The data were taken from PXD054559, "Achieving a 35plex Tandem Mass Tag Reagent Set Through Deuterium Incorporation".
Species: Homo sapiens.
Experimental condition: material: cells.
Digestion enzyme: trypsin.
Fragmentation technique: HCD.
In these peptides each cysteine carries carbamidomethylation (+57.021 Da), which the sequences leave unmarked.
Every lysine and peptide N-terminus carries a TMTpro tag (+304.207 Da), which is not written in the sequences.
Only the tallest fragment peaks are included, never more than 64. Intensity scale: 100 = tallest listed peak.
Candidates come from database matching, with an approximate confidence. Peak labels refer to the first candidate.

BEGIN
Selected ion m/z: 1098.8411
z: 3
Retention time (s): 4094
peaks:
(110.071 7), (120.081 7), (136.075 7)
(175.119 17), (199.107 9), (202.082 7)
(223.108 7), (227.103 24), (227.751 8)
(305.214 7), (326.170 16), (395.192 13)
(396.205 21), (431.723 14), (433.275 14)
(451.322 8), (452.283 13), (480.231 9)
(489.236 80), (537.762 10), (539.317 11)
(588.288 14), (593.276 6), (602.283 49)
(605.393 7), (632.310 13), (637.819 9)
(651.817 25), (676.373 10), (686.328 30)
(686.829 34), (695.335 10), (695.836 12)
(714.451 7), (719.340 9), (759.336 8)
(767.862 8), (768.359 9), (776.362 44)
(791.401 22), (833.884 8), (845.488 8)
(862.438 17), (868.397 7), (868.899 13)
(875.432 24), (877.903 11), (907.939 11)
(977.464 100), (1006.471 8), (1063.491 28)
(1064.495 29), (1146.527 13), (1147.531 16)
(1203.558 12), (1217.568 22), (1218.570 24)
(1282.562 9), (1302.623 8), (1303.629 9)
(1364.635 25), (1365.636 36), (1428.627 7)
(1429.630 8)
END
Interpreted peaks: 110.071 imm(H) | 120.081 imm(F) | 136.075 imm(Y) | 175.119 y1 | 199.107 int(PE-CO) | 202.082 int(NS) | 227.103 int(PE) | 305.214 cleaved tag | 326.170 int(PEV) | 396.205 b4^2 | 431.723 b5^2 | 452.283 b1 | 480.231 b6-H2O^2 | 489.236 b6^2 | 537.762 b7^2 | 539.317 b2 | 593.276 b8-H2O^2 | 602.283 b8^2 | 632.310 y6 | 651.817 b9^2 | 676.373 b3 | 686.328 b10-H2O^2 | 686.829 b10-H2O^2+i | 695.335 b10^2 | 695.836 b10^2+i | 719.340 y7 | 759.336 y8-NH3 | 767.862 b11-H2O^2 | 768.359 b11-H2O^2+i | 776.362 y8 | 791.401 b4 | 833.884 b12^2 | 862.438 b5 | 868.397 b13-H2O^2 | 868.899 b13-H2O^2+i | 875.432 y9 | 977.464 b6 | 1006.471 y10 | 1063.491 y11 | 1064.495 y11+i | 1146.527 y12-CH4SO | 1147.531 y12-CH4SO+i | 1203.558 b8 | 1217.568 y13-CH4SO | 1218.570 y13-CH4SO+i | 1302.623 b9 | 1303.629 b9+i | 1364.635 y14-CH4SO | 1365.636 y14-CH4SO+i | 1428.627 y14 | 1429.630 y14+i
Best match: FSHDADPEVSYNSIFAM[Oxidation]GMVGSGTNNAR (prob. 0.99)
Elemental formula: C134[13C]7H213N37[15N]2O48S2; Calculated monoisotopic mass: 3293.5042 Da; Explained intensity: 88%; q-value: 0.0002; Protein match: 26S proteasome non-ATPase regulatory subunit 2 (PSMD2, Q13200); Residues: 713-740; Species: Homo sapiens